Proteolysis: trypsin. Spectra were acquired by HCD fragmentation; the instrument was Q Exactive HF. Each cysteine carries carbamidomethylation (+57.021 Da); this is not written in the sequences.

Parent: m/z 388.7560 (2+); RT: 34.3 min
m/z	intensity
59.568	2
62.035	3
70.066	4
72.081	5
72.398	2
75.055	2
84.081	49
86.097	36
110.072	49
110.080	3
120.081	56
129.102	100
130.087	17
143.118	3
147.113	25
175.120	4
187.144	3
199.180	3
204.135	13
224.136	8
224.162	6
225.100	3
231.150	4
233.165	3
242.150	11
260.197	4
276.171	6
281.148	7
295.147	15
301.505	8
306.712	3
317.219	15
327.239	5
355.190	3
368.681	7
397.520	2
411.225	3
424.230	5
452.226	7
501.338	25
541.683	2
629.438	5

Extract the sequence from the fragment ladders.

The precursor at m/z 388.7560, charge 2+, has a neutral mass of 775.497 Da.

y ladder (C-terminus first), start = water + proton (19.018):
y1 147.113: +128.095 = K
y2 260.197: +113.084 = L/I
y3 317.219: +57.022 = G
y5 501.338: +184.119 = perhaps A + L/I (order unknown)
y6 629.438: +128.100 = K
How far from the last y ion to MH+? 147.07 = F

So far the sequence reads FK<gap 184.119>GLK, with masses in place of the unread parts. L stands for leucine or isoleucine, which have the same mass.

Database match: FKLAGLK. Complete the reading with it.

184.119 Da is LA, whose residues add up to 184.121.
Calculated mass 775.496 Da; observed 775.497 Da.

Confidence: 98%
Fragment ions:
84.081,imm. K-NH3
86.097,imm. L/I
120.081,imm. F
129.102,y1-H2O
130.087,y1-NH3
147.113,y1
242.150,int. LAG
260.197,y2
276.171,b2
317.219,y3
501.338,y5
629.438,y6